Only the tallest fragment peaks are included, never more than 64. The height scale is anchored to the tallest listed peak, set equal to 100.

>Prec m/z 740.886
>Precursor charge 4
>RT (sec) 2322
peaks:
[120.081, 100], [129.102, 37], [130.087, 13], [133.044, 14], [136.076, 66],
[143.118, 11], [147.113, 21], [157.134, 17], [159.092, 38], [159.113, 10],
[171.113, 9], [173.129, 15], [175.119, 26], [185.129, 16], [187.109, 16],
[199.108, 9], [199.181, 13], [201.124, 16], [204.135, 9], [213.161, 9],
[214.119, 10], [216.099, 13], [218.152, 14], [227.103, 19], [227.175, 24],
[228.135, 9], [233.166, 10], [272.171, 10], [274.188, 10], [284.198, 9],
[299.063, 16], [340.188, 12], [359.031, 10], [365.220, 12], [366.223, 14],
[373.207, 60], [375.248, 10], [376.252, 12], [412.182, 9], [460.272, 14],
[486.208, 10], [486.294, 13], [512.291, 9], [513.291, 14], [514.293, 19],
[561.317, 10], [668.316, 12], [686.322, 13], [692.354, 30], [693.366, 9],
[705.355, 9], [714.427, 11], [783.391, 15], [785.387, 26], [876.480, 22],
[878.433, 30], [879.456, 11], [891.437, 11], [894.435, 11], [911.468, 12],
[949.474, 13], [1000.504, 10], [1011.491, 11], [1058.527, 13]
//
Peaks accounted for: nothing assigned
Putative peptide: unknown
Precursor neutral mass: 2959.515 Da

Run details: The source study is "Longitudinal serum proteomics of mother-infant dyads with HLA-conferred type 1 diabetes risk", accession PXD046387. The specimen is from Homo sapiens. Proteolysis: trypsin. Setup: Q Exactive HF, HCD.